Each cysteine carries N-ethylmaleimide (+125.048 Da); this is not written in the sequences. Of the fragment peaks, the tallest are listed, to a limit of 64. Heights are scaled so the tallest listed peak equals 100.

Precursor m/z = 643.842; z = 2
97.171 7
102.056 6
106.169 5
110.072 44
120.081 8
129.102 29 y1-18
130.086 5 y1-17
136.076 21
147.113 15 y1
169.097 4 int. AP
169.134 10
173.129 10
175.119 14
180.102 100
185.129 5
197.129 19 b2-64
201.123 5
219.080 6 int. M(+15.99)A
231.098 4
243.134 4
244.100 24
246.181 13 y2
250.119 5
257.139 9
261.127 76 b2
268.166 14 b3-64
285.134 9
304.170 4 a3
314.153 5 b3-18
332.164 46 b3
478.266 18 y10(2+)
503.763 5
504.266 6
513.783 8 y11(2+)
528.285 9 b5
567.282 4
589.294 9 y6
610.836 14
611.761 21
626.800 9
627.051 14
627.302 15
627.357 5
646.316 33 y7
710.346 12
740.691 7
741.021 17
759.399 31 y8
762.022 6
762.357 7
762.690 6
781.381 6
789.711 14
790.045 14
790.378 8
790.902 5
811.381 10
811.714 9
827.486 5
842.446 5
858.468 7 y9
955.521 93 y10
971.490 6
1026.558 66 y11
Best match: LM(+15.99)APVLGGNGDVK (prob. 0.99)
Mods: oxidation on M2
Chemical formula: C55H95N15O18S
Calculated mass: 1285.6700 Da
Share of listed intensity explained: 49%
Cleavages seen: 8 of 12
Observed mass: 1285.669 Da
Order not shown by the fragments: L1-M2, G8-D11

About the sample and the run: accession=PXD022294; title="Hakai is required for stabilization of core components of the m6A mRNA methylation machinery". Sampled organism(s): Drosophila melanogaster. Experimental condition: strain: S2R+; material: cells; genotype: control knockdown (lacZ dsRNA). The sample was digested using trypsin. Instrument and fragmentation method: Q Exactive Plus, HCD.